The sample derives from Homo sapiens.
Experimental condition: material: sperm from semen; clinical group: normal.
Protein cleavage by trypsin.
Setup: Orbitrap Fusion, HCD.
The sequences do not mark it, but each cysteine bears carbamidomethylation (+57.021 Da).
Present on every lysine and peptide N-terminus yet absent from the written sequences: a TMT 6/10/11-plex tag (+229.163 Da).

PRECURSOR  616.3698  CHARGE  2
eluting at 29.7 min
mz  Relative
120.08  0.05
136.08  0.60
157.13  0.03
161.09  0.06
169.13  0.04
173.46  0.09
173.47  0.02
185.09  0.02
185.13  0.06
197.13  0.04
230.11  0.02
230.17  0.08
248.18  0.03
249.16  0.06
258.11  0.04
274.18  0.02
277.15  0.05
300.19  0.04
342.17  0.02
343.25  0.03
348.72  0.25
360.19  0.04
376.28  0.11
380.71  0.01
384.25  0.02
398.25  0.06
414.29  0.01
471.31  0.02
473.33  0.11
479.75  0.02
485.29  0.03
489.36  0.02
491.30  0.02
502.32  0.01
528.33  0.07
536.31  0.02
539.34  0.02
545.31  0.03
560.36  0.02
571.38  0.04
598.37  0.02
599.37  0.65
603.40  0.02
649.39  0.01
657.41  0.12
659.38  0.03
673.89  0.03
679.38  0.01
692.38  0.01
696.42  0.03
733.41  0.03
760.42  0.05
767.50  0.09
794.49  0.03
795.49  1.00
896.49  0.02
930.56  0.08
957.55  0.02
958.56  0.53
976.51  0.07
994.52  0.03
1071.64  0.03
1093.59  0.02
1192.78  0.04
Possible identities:
  IGAGAPVYLAA (confidence 99%)
Mods: only the fixed ones
Formula: C55[13C]4H95N12[15N]O15
Theoretical neutral mass: 1230.7175 Da
Backbone bonds with an ion: 8 of 10
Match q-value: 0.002
Termini: one end was not made by the enzyme
Order taken from the database: G2-A3
Assigned peaks: 136.08 is immonium Y, 157.13 is internal LA-CO, 161.09 is y2, 169.13 is internal PV-CO, 185.13 is internal LA, 197.13 is internal PV, 230.17 is whole tag, 249.16 is internal YL-CO, 274.18 is y3, 277.15 is internal YL, 343.25 is b1, 360.19 is internal PVY, 471.31 is b3, 528.33 is b4, 536.31 is y5, 571.38 is a5, 599.37 is b5, 696.42 is b6, 767.50 is a7, 795.49 is b7, 930.56 is a8, 958.56 is b8, 1071.64 is b9